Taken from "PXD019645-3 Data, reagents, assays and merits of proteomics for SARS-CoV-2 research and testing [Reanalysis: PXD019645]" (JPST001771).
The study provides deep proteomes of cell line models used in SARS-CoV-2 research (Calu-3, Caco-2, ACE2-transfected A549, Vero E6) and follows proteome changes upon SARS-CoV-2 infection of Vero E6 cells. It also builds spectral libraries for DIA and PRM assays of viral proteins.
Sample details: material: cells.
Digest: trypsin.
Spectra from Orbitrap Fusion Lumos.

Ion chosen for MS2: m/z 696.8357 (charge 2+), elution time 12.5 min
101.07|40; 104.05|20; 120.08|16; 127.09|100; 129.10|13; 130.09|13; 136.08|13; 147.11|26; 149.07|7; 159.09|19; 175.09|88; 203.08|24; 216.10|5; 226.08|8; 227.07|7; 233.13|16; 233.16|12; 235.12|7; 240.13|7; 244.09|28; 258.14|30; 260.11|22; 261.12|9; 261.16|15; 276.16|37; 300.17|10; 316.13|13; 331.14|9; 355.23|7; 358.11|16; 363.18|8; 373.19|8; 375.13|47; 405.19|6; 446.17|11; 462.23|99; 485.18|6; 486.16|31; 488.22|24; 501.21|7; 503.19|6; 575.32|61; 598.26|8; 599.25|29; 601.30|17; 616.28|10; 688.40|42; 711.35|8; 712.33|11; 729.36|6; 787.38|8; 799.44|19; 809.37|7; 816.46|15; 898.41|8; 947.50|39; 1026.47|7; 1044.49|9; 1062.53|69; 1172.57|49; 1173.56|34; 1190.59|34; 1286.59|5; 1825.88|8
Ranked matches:
#1 AMQDMQLLWEK, 99%
Precursor mass error: -0.6 ppm | Matched intensity: 69% | Residues the ladder does not order: A1-M2
Peak assignments: 101.07 Q immonium; 104.05 M immonium; 129.10 y_1-H2O; 130.09 y_1-NH3; 147.11 y_1; 159.09 W immonium; 175.09 a_2; 203.08 b_2; 216.10 QD-CO internal; 244.09 QD internal; 258.14 y_2-H2O; 260.11 MQ internal; 276.16 y_2; 300.17 LW internal; 316.13 WE internal; 331.14 b_3; 355.23 QLL internal; 373.19 MQL internal; 375.13 MQD internal; 446.17 b_4; 462.23 y_3; 488.22 DMQL internal; 503.19 QDMQ internal; 575.32 y_4; 688.40 y_5; 799.44 y_6-NH3; 816.46 y_6; 947.50 y_7; 1062.53 y_8; 1172.57 y_9-H2O; 1173.56 y_9-NH3; 1190.59 y_9